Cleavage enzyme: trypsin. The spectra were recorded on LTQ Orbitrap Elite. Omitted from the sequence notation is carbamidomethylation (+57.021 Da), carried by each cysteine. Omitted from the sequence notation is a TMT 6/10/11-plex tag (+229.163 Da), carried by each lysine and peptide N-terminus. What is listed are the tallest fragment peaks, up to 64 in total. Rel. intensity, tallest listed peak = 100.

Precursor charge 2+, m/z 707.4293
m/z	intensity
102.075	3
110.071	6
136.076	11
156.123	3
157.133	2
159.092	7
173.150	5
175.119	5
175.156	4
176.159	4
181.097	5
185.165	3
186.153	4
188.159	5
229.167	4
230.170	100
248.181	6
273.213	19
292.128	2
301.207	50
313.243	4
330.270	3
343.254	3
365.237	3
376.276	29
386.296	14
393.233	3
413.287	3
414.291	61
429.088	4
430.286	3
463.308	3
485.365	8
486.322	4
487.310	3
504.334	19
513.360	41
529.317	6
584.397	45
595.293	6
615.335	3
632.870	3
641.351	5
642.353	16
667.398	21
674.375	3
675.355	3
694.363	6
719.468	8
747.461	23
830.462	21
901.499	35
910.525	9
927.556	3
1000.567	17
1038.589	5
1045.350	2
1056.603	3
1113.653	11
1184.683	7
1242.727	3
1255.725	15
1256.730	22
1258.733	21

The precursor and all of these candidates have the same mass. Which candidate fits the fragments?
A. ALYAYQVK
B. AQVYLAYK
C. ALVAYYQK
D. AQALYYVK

(C)
Looking at matched b and y ions, we get 6 for A, 4 for B, 14 for C and 4 for D.

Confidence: 0.99
Annotation:
* 230.170 = whole tag
* 414.291 = b2
* 301.207 = b1
* 584.397 = b4
* 513.360 = b3
* 901.499 = y5
* 376.276 = y1
* 747.461 = b5
* 667.398 = y3
* 830.462 = y4
* 504.334 = y2
* 273.213 = a1
* 1000.567 = y6
* 386.296 = a2
* 1113.653 = y7
* 136.076 = imm. Y
* 910.525 = b6
* 485.365 = a3
* 719.468 = a5
* 1038.589 = b7
* 486.322 = y2-H2O
* 487.310 = y2-NH3
* 292.128 = internal-YQ